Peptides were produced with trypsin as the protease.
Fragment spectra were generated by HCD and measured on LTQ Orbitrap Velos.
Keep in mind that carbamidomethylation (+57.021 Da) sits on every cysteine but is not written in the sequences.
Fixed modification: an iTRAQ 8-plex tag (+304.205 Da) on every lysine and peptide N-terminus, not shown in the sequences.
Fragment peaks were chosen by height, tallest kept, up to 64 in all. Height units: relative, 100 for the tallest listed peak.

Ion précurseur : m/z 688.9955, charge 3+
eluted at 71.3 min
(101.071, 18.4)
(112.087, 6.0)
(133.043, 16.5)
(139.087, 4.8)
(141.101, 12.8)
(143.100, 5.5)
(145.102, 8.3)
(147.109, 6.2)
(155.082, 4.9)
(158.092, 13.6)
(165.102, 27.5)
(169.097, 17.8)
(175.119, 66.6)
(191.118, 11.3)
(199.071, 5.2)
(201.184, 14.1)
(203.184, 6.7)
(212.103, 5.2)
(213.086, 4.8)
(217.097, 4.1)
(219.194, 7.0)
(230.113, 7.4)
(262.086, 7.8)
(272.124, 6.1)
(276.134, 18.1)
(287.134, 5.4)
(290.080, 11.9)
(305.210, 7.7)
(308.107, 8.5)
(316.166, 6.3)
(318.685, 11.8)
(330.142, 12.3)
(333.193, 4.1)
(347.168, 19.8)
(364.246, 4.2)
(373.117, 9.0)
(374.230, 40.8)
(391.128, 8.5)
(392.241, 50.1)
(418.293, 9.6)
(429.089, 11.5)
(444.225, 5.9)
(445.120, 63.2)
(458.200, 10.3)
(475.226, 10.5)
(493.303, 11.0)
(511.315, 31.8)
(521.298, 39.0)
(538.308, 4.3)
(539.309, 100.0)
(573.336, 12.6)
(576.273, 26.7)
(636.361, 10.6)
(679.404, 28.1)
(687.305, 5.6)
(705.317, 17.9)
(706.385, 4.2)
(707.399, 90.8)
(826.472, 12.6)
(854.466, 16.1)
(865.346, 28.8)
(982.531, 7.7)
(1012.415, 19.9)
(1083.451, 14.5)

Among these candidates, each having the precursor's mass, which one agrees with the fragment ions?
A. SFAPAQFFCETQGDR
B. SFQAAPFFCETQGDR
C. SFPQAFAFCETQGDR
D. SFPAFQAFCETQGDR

SFPAFQAFCETQGDR, labeled D. Counting the matched b and y ions gives 10 for A, 9 for B, 12 for C and 14 for D.

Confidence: 99%
Fragment matches:
- b2, 539.309
- b4, 707.399
- y1, 175.119
- b1, 392.241
- b2-H2O, 521.298
- a2, 511.315
- y7, 865.346
- a4, 679.404
- y5, 576.273
- y8, 1012.415
- y3, 347.168
- imm Q, 101.071
- int FQ, 276.134
- y6, 705.317
- int PA, 169.097
- imm C(cam), 133.043
- b5, 854.466
- y9, 1083.451
- y1-NH3, 158.092
- int PA-CO, 141.101
- a5, 826.472
- y3-NH3, 330.142
- int CE, 290.080
- b3, 636.361
- y4, 475.226
- y4-NH3, 458.200
- int CET-H2O, 373.117
- int FC, 308.107
- int CET, 391.128
- int CE-CO, 262.086
- intact tag, 305.210
- b6, 982.531
- int TQ, 230.113
- int FPA, 316.166
- imm R-NH3, 112.087
- int PAFQ, 444.225
- y6-H2O, 687.305
- int TQG, 287.134
- int TQ-H2O, 212.103
- a1, 364.246